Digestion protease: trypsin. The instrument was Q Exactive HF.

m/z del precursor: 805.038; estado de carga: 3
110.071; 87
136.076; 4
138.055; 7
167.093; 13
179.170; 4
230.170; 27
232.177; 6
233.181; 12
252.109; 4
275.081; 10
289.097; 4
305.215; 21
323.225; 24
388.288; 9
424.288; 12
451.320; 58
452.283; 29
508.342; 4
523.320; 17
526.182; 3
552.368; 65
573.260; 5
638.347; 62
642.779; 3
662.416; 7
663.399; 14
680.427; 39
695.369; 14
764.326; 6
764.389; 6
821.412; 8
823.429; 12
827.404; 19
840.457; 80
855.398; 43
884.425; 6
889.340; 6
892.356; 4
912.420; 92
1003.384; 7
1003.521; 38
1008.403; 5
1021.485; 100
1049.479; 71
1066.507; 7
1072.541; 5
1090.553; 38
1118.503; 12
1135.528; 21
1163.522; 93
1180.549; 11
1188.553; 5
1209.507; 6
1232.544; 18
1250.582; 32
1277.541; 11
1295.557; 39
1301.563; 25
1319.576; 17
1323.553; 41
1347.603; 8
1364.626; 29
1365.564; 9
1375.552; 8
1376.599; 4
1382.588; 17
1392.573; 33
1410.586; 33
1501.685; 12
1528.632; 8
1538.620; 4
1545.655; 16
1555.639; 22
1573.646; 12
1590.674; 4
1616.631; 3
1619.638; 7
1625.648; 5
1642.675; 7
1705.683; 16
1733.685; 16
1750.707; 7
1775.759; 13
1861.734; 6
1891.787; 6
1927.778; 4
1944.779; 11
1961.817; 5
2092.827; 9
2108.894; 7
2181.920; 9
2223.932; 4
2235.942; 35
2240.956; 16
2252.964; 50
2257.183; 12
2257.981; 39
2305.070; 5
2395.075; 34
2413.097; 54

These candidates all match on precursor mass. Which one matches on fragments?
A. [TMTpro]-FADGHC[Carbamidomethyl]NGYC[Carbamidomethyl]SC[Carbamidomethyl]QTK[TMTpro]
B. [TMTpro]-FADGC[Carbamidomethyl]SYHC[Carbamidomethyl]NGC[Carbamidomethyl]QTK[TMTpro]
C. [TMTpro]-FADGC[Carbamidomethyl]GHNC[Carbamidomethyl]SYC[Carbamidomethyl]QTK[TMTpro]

Final answer: C, [TMTpro]-FADGC[Carbamidomethyl]GHNC[Carbamidomethyl]SYC[Carbamidomethyl]QTK[TMTpro].

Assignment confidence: confident
Peak labels: a7 (1021.49); b8 (1163.52); b6 (912.42); imm. H (110.07); y4 (840.46); b7 (1049.48); y2 (552.37); b3 (638.35); y1 (451.32); precursor (2413.10); b5 (855.40); b9 (1323.55); a9 (1295.56); y3 (680.43); y5 (1003.52); y6 (1090.55); b10-H2O (1392.57); b10 (1410.59); y7 (1250.58); b1 (452.28); y8 (1364.63); b11-H2O (1555.64); tag ion (305.22); a8 (1135.53); a5 (827.40); a10 (1382.59); b2 (523.32); a12 (1705.68); a11 (1545.66); b12 (1733.69); b4 (695.37); y3-NH3 (663.40); y12 (1775.76); y9 (1501.69); b11 (1573.65); a1 (424.29); y4-NH3 (823.43); b14-H2O (1944.78); internal NC[Carbamidomethyl] (275.08); y8-NH3 (1347.60); y3-H2O (662.42); a6 (884.43); b13 (1861.73); y14 (1961.82); b8-H2O^2 (573.26); y6-H2O (1072.54); internal HN (252.11); internal C[Carbamidomethyl]Q (289.10); imm. Y (136.08)